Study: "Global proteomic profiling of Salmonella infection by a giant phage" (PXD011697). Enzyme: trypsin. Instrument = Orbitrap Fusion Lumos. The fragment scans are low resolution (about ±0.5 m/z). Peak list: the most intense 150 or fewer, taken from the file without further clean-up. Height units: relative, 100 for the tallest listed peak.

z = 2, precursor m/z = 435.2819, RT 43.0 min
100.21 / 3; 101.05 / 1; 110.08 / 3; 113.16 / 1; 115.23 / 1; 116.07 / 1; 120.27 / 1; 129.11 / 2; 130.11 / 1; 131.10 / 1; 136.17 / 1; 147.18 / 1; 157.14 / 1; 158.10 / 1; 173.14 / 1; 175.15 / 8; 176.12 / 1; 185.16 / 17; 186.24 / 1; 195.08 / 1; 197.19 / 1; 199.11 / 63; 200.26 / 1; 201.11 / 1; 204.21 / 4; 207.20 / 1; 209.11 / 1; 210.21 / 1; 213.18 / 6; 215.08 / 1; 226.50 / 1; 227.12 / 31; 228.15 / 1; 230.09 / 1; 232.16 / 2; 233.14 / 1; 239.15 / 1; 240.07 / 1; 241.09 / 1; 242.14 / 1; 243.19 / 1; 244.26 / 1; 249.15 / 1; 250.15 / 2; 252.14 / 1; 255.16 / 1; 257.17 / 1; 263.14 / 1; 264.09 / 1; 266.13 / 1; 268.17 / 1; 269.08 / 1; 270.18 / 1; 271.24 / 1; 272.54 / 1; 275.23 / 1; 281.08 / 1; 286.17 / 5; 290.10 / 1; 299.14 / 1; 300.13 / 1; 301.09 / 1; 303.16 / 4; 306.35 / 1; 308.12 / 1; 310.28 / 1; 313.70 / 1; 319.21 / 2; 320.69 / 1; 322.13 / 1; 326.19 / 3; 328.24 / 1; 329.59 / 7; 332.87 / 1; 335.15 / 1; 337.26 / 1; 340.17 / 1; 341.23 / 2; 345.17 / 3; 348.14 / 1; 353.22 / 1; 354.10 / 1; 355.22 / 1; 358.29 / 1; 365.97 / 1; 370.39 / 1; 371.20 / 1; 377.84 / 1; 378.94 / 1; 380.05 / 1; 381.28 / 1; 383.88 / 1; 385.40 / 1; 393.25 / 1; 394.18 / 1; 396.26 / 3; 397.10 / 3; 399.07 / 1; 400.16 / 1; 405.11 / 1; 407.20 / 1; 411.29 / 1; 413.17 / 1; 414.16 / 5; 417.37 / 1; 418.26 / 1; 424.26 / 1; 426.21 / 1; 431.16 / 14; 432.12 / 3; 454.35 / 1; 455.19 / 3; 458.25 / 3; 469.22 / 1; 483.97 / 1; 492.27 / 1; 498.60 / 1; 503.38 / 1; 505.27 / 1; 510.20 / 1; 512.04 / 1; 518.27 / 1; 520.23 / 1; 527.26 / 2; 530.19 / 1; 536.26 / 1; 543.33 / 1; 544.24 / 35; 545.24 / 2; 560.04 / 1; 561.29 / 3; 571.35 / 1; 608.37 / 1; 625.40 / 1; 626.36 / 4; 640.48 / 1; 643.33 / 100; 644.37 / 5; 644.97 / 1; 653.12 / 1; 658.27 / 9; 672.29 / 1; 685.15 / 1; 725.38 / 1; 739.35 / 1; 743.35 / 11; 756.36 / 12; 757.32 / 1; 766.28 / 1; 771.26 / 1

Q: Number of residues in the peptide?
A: The peptide has 7 residues.

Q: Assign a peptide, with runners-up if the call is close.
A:
  LIVLQQR [high, 99%]

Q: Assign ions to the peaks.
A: 175.15 y1; 199.11 a2; 227.12 b2; 286.17 y2-NH3; 303.16 y2; 326.19 b3; 414.16 y3-NH3; 431.16 y3; 432.12 y3 M+1; 527.26 y4-NH3; 544.24 y4; 545.24 y4 M+1; 626.36 y5-NH3; 643.33 y5; 644.37 y5 M+1; 756.36 y6; 757.32 y6 M+1